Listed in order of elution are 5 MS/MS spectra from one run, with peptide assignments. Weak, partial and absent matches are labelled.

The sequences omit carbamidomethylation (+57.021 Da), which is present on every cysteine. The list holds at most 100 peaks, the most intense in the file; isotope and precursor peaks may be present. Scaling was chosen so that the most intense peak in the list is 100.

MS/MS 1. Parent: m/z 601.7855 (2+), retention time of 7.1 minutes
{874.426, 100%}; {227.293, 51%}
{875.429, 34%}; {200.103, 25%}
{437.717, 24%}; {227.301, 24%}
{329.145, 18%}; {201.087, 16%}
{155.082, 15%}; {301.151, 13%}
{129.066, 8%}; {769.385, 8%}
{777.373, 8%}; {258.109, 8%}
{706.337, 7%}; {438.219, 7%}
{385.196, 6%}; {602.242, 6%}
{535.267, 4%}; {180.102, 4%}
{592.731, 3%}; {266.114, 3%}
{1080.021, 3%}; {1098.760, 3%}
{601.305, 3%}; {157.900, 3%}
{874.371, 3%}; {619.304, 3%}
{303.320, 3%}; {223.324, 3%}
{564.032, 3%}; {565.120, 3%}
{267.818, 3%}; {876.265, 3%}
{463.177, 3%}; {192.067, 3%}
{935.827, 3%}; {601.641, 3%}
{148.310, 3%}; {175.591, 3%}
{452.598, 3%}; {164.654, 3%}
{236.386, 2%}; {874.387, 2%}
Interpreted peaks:
619.30,y5
706.34,y6
777.37,y7
874.43,y8
437.72,y8++
129.07,b2
200.10,b3
329.15,b4
301.15,a4
201.09,AE internal
258.11,GAE internal
438.22,y8++ iso1
875.43,y8 iso1
Putative IDs:
1. AGAEPASEREVS (99%)

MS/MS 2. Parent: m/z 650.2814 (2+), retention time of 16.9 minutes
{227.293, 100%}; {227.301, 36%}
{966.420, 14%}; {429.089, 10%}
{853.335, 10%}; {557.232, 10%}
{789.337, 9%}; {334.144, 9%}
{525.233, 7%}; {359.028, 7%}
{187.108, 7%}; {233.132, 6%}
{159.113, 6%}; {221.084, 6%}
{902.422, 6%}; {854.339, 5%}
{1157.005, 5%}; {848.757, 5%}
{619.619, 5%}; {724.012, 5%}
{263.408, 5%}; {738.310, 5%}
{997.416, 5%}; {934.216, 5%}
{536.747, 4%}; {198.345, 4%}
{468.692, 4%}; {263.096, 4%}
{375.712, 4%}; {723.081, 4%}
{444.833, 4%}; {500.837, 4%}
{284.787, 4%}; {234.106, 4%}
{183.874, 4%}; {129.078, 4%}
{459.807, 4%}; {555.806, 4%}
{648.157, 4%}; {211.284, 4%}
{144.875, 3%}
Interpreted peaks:
738.31,y6
853.34,y7
966.42,y8
557.23,y9++
187.11,b2
334.14,b3
789.34,y7-CH4SO
902.42,y8-CH4SO
525.23,y9-CH4SO++
159.11,a2
854.34,y7 iso1
Putative IDs:
1. SVM[Oxidation]IDEDM[Oxidation]TAR (90%)

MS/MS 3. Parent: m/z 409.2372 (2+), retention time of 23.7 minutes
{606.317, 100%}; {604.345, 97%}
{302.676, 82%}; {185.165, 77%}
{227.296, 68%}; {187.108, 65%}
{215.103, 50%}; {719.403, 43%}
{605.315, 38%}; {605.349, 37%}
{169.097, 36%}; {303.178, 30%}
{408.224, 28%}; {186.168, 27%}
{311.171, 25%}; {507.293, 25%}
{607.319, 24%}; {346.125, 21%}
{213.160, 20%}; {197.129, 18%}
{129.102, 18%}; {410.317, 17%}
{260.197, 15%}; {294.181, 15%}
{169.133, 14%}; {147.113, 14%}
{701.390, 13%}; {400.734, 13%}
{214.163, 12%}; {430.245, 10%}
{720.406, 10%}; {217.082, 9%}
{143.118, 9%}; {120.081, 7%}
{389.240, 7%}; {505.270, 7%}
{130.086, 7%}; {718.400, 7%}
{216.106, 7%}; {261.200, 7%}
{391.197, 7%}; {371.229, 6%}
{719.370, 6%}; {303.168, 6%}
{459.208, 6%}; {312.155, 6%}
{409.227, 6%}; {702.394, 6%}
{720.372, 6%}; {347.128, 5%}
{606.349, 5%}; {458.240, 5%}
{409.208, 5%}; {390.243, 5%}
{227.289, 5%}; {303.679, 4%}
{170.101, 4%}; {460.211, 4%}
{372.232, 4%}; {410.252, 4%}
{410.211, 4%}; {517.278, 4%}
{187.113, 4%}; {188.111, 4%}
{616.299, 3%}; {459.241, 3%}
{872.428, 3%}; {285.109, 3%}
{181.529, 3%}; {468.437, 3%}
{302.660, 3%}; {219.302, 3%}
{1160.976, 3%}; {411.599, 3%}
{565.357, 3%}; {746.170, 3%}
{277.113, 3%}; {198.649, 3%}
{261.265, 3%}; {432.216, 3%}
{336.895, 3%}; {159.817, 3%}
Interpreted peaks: none made
Putative IDs: no reliable match

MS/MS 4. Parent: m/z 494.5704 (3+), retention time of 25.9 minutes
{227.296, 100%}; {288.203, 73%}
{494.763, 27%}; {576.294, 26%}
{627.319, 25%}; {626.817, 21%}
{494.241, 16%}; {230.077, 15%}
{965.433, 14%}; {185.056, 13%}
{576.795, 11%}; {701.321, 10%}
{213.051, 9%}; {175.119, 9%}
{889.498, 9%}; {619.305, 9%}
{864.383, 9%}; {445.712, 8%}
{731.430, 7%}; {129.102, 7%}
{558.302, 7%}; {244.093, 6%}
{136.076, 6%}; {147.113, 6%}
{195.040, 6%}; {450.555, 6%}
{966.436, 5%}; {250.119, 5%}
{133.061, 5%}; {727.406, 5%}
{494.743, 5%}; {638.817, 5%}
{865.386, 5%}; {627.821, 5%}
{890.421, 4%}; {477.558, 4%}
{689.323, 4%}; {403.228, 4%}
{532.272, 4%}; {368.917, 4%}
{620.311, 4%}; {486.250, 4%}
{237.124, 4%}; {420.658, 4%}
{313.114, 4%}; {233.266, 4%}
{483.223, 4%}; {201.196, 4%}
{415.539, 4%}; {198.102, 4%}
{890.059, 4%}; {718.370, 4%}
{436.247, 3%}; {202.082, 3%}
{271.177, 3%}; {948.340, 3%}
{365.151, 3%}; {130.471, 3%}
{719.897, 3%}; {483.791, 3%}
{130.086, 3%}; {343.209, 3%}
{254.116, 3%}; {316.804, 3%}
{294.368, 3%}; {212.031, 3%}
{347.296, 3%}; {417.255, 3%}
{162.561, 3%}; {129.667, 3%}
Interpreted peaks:
175.12,y1
288.20,y2
403.23,y3
532.27,y4
619.31,y5
718.37,y6
576.29,y9++
626.82,y10++
230.08,b2
271.18,y2-NH3
486.25,y8-NH3++
213.05,b2-NH3
313.11,b3-H2O
202.08,a2
343.21,RVS internal
136.08,immonium Y
576.80,y9++ iso1
620.31,y5 iso1
627.32,y10++ iso1
627.82,y10++ iso2
Putative IDs:
1. DNTYNRVSEDLR (99%)

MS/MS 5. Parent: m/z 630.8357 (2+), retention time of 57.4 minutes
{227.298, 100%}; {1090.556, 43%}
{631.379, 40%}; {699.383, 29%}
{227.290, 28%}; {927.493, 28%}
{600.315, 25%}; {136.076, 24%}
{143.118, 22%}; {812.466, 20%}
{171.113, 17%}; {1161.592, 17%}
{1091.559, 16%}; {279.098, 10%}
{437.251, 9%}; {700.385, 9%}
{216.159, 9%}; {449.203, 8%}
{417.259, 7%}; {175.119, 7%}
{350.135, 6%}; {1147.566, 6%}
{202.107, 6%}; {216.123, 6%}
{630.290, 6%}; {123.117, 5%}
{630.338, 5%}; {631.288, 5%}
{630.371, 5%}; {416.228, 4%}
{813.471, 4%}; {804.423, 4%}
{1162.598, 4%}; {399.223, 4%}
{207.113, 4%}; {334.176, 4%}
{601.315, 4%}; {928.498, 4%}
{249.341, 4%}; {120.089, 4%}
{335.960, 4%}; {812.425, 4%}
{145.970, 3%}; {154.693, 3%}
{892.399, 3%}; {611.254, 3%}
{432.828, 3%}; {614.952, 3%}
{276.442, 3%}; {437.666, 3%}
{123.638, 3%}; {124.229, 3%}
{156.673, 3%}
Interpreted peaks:
175.12,y1
437.25,y3
600.32,y4
699.38,y5
812.47,y6
927.49,y7
1090.56,y8
1161.59,y9
171.11,b2
334.18,b3
449.20,b4
143.12,a2
279.10,YD internal
350.14,AYD internal
136.08,immonium Y
601.32,y4 iso1
700.39,y5 iso1
813.47,y6 iso1
928.50,y7 iso1
1091.56,y8 iso1
1162.60,y9 iso1
Putative IDs:
1. VAYDLVYYVR (99%)

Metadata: Species: Homo sapiens. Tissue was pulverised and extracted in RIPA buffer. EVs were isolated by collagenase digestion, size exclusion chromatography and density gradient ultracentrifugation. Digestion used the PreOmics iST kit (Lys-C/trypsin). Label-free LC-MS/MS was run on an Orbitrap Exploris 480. The protease used was trypsin. The instrument was Orbitrap Exploris 480, and the fragmentation method was HCD.